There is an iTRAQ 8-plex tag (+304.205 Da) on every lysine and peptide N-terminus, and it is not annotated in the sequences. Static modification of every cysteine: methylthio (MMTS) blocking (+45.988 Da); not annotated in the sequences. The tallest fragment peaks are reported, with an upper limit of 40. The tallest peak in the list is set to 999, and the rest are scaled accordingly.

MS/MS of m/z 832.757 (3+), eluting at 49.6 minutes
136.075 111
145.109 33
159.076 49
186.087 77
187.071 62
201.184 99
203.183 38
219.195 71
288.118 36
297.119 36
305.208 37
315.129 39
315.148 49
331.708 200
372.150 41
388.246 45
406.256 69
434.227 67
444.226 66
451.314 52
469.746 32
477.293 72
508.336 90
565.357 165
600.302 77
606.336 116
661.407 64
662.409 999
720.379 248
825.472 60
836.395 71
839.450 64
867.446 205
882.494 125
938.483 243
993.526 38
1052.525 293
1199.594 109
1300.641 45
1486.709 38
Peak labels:
451.314: y1
508.336: y2
565.357: y3
662.409: y4
331.708: y4^2
825.472: y5
882.494: y6
406.256: b1
477.293: b2
606.336: b3
720.379: b4
867.446: b5
938.483: b6
1052.525: b7
1199.594: b8
1300.641: b9
1486.709: b11
993.526: y7-17
839.450: a5
159.076: int. TG
186.087: int. AN
187.071: int. GE
288.118: int. TGE
297.119: int. AEN-18
315.129: int. AEN
372.150: int. GEQG
136.075: Y immonium
305.208: tag ion
Top candidate: TAENFANFTGEQGYPGGK
Confidence in the match: 0.99
Chemical formula: C97[13C]14H166N28[15N]2O35
Share of listed intensity explained: 84%
Bond coverage: 16 of 17
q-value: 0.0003
Protein match: Chlorophyll a-b binding protein, chloroplastic (LOC123189406, W5AY52)
Protein's organism: Triticum aestivum
Order not shown by the fragments: G10-E11

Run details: Organism(s): Triticum aestivum. Near-isogenic wheat lines differing at the drought tolerance QTL qDSI.4B.1 on chromosome 4BS (tolerant versus susceptible isolines) were grown under well-watered or drought stress conditions, and flag leaves were sampled 7 days after anthesis. Leaf proteomes were compared by iTRAQ 8-plex labelling to find proteins behind the tolerance, with three biological replicates. Conditions of this sample: strain: near-isogenic line pair qDSI.4B.1-8; material: flag leaf; time: 7 days after anthesis; fraction: 8. Enzyme used for proteolysis: trypsin. The instrument in this experiment was Q Exactive HF.